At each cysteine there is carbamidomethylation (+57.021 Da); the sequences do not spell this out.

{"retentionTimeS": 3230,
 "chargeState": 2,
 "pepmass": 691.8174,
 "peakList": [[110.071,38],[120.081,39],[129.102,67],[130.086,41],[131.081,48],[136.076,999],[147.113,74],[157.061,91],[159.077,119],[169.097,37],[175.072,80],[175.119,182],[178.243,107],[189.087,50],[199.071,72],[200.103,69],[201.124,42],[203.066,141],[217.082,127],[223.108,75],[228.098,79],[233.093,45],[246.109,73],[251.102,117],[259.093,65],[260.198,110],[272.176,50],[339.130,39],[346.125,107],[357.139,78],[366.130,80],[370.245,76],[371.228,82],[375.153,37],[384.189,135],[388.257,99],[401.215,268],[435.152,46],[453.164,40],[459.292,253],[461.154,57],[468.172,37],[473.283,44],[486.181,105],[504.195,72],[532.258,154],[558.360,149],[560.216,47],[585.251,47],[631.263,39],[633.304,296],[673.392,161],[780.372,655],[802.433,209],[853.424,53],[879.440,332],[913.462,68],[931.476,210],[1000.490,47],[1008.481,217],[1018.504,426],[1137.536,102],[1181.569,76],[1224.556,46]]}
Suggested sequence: TGSEEVFTMPER [0.99]
Molecular formula: C58H91N15O22S | Calculated mass: 1381.6184 Da | Cleavages seen: 9 of 11
Ions assigned:
  780.372 y6
  879.440 y7
  633.304 y5
  401.215 y3
  1008.481 y8
  175.119 y1
  532.258 y4
  384.189 y3-NH3
  159.077 b2
  346.125 internal SEE
  486.181 b5-H2O
  1137.536 y9
  228.098 b3-H2O
  357.139 b4-H2O
  246.109 b3
  504.195 b5
  131.081 a2
  585.251 b6-H2O
  1224.556 y10
  120.081 immonium F
  375.153 b4

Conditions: The sample comes from Moorella thermoacetica ATCC 39073. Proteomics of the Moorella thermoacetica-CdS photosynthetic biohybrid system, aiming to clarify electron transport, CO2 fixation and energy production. Conditions of this sample: strain: ATCC 39073. Proteolysis was carried out with trypsin. The fragmentation method was HCD, and the measurements were made on Orbitrap Fusion Lumos.